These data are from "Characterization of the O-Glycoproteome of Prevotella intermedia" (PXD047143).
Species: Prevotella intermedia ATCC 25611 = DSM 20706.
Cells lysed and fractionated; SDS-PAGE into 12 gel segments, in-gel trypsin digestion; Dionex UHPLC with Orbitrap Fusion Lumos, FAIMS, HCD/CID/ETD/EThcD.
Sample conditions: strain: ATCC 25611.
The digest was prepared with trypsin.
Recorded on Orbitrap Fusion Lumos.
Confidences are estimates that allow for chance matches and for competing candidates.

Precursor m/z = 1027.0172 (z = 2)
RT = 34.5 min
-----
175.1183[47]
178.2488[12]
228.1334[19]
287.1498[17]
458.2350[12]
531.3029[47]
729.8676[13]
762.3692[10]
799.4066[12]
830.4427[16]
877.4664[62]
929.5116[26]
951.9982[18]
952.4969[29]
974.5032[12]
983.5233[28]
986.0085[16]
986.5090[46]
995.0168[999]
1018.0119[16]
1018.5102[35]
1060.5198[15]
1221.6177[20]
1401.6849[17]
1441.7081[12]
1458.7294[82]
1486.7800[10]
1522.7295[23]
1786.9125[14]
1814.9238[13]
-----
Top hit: GAVFRPGM[+15.9949]YEVGGQINSVR
Confidence in the match: 0.90
Mods: oxidation on M8 | Calculated mass: 2052.0211 Da | Precursor error: -0.6 ppm | Bonds covered: 6 of 18 | Precursor neutral mass: 2052.020 Da
Peak annotations:
-----
175.1183[47] y1
178.2488[12] ?
228.1334[19] b3
287.1498[17] ?
458.2350[12] y4-17
531.3029[47] b5
729.8676[13] ?
762.3692[10] ?
799.4066[12] ?
830.4427[16] y8
877.4664[62] ?
929.5116[26] y9
951.9982[18] ?
952.4969[29] ?
974.5032[12] ?
983.5233[28] ?
986.0085[16] ?
986.5090[46] ?
995.0168[999] p-64^2
1018.0119[16] p-18^2
1018.5102[35] p-17^2
1060.5198[15] b10-64
1221.6177[20] y11
1401.6849[17] b14-64
1441.7081[12] ?
1458.7294[82] y14-64
1486.7800[10] ?
1522.7295[23] y14
1786.9125[14] ?
1814.9238[13] ?
-----